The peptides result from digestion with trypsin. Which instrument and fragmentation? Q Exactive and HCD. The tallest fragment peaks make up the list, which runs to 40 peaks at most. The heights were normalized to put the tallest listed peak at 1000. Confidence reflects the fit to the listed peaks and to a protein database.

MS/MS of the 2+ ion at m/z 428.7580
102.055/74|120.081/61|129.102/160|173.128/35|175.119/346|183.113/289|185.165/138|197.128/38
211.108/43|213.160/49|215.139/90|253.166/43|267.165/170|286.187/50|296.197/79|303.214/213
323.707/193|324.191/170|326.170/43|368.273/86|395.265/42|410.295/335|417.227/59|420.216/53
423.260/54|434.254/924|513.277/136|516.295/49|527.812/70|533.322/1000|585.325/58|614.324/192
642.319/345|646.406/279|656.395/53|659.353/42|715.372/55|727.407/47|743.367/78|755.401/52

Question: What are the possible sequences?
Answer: (pyro)-QVIVMKR [99%]

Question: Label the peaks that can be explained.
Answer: 175.119 y1, 303.214 y2, 434.254 y3, 533.322 y4, 267.165 y4++, 646.406 y5, 323.707 y5++, 211.108 b2, 324.191 b3, 423.260 b4, 286.187 y2-NH3, 417.227 y3-NH3, 516.295 y4-NH3, 183.113 a2, 296.197 a3, 395.265 a4, 185.165 int VI-CO, 213.160 int VI